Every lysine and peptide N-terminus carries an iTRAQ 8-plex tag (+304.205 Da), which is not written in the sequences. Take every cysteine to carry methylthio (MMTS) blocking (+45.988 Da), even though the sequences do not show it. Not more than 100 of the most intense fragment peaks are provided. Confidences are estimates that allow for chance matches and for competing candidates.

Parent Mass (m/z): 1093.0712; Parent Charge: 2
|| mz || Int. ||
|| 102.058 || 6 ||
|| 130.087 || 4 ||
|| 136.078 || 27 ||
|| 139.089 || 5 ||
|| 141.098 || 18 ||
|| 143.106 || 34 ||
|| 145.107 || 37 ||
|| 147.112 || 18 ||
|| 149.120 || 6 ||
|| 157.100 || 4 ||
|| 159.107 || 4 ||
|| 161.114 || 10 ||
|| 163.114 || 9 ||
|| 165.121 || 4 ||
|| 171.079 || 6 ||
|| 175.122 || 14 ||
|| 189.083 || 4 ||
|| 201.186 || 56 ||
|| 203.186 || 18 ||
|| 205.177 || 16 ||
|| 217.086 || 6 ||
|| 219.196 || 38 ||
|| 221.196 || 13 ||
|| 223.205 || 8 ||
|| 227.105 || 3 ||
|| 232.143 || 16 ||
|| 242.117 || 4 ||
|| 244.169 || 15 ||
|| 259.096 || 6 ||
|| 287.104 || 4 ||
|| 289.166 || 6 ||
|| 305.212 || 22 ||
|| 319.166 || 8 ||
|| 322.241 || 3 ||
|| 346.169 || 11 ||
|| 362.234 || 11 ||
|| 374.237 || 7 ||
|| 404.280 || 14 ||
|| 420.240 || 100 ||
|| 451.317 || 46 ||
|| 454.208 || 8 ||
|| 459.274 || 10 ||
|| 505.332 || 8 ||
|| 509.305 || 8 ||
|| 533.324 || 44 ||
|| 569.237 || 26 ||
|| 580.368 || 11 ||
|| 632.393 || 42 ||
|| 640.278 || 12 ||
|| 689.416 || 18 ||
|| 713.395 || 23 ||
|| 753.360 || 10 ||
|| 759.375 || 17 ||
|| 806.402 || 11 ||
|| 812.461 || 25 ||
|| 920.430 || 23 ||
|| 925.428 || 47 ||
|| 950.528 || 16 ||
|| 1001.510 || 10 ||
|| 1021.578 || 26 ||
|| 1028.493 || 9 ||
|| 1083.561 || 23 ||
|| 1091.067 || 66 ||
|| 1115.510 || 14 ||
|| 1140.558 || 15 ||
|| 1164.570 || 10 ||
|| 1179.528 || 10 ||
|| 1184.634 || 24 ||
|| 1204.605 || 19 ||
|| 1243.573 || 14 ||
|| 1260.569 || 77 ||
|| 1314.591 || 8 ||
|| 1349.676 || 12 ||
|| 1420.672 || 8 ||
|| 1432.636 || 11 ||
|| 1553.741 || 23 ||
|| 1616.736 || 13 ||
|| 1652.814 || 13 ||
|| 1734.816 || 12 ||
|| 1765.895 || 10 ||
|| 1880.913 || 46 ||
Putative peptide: DIVGFNAYYEEEK
Match probability: 0.99
PTMs: only the fixed ones; Formula: C86[13C]14H149N21[15N]2O31; Calculated monoisotopic mass: 2184.1200 Da; Precursor error: +3.6 ppm; Intensity explained: 31%; Bonds covered: 9 of 12; Order not shown by the fragments: F5-N6, Y9-E11
Identified fragments: {"imm. Y": 136.08, "tag ion": 305.21, "b(1)": 420.24, "y(1)": 451.32, "a(2)": 505.33, "b(2)": 533.32, "y(2)": 580.37, "b(3)": 632.39, "b(4)": 689.42, "b(6)": 950.53, "y(5)": 1001.51, "b(7)": 1021.58, "y(6)": 1164.57, "b(8)": 1184.63, "y(10)": 1553.74, "y(11)": 1652.81, "b(12)": 1734.82, "y(12)": 1765.90}

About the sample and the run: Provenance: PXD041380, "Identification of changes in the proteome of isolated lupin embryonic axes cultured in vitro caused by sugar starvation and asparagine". The study covers Lupinus albus and Lupinus mutabilis. Cleavage enzyme: trypsin. These spectra were measured on Q Exactive.